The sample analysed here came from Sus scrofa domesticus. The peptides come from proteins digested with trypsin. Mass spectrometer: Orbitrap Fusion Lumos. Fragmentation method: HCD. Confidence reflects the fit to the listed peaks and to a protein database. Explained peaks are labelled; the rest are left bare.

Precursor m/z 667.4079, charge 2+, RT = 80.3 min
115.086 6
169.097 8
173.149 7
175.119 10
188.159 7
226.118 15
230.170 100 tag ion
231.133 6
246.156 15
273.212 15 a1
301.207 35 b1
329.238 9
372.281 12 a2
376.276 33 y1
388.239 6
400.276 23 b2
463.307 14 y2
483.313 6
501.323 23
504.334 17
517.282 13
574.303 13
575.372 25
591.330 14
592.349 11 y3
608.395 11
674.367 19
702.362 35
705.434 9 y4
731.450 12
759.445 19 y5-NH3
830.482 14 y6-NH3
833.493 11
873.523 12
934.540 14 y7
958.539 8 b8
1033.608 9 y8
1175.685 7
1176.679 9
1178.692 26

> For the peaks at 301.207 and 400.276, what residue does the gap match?
A residue mass of 99.068, that of valine (V), matches the observed gap of 99.069.

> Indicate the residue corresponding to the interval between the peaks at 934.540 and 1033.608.
The distance between the peaks is 99.068, which fits the residue mass of valine (V), 99.068.

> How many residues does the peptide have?
The peptide is 9 residues long.

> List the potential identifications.
1. [TMT6plex]-AVSAALESK[TMT6plex] | strong

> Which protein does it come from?
G protein-regulated inducer of neurite outgrowth C-terminal domain-containing protein (A0A8D1X2T7), residues 402 to 410; number of other genes with the same peptide: 8.

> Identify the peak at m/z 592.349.
The identity of the m/z 592.349 peak is y3: the last 3 residues (ESK), charge 1+.